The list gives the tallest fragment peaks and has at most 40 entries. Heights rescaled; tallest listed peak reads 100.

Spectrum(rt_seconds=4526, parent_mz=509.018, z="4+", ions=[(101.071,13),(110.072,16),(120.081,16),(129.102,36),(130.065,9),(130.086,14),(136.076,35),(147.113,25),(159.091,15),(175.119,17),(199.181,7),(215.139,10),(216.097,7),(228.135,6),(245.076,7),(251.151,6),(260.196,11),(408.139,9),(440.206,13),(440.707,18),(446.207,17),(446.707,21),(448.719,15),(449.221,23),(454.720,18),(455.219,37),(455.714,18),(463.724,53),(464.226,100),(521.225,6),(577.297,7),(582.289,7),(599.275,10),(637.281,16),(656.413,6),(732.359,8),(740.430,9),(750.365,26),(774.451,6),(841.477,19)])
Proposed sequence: TKDEYLINSQTTEHIIK
How sure: good
Chemical formula: C89H145N23O31
Share of listed intensity explained: 35%
Bond coverage: 6 of 16
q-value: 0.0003
Species: Mus musculus
Residues the ladder does not order: T1-Y5, I7-Q10, T12-I15
Fragment matches: 101.071: imm(Q) | 110.072: imm(H) | 129.102: y1-H2O | 130.086: y1-NH3 | 136.076: imm(Y) | 147.113: y1 | 260.196: y2 | 408.139: int DEY | 521.225: int DEYL | 577.297: y10-NH3(2+) | 637.281: b5 | 732.359: b6-H2O | 740.430: y6 | 750.365: b6 | 841.477: y7

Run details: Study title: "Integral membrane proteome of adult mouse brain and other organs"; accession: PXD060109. This sample is of Mus musculus origin. Sample details: genotype: wild type; material: heart; extract: integral membrane fraction (carbonate-extracted); time: adult. Enzyme: trypsin.